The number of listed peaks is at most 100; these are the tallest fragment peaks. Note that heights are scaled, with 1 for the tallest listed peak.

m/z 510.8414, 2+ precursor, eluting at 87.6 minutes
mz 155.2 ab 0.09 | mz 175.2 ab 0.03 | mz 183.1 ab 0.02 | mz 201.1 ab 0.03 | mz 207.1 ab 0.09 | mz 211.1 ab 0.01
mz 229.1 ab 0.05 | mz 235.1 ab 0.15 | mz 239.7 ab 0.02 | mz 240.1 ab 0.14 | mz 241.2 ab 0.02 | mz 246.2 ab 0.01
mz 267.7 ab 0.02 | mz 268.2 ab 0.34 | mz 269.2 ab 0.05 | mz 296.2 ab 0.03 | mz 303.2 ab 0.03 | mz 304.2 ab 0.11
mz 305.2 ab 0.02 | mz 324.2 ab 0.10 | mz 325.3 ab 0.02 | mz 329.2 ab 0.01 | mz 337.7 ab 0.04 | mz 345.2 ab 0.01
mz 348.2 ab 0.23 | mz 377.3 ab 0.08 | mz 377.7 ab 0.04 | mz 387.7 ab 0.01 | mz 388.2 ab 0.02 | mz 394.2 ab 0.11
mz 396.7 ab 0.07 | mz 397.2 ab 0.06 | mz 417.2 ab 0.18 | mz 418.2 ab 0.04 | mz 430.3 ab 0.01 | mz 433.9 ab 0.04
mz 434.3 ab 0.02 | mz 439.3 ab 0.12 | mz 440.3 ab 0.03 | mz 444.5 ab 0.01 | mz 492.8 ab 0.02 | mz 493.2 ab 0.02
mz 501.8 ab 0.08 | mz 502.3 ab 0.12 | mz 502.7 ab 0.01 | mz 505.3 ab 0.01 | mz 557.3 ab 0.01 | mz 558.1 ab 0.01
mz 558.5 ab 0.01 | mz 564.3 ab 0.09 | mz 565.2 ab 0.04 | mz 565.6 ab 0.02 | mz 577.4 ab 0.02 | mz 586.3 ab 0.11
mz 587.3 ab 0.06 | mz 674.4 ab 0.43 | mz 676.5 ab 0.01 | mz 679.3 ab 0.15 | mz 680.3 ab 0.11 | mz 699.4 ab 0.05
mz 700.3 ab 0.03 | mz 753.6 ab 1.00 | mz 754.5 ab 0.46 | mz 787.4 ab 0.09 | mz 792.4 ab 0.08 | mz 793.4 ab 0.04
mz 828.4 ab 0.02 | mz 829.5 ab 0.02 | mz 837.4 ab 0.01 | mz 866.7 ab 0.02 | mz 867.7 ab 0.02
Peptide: GPIPVLVVVK (very strong)
Chemical formula: C50H89N11O11; Precursor mass error: -5.9 ppm; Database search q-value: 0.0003; Species: Prymnesium parvum; Neutral mass: 1019.668 Da; Order not fixed by the main ion series: G1-P2, P4-L6, V7-K10
Assignments:
b2: 155.2
y2-NH3: 229.1
a3: 240.1
b3: 268.2
y7 2+: 377.3
y8 2+: 433.9
p-H2O 2+: 501.8
b6: 577.4
y7: 753.6
y7 iso1: 754.5
y8: 866.7

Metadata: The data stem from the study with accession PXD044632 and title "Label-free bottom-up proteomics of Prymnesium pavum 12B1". organism=Prymnesium parvum. The sample: strain: 12B1; material: lyophilized cell pellet; extract: tryptic peptides (urea/SDS lysate). Proteins were digested with trypsin. Fragmentation by CID; spectra measured on Orbitrap Fusion. Expect fragment mass errors of up to 0.5 m/z.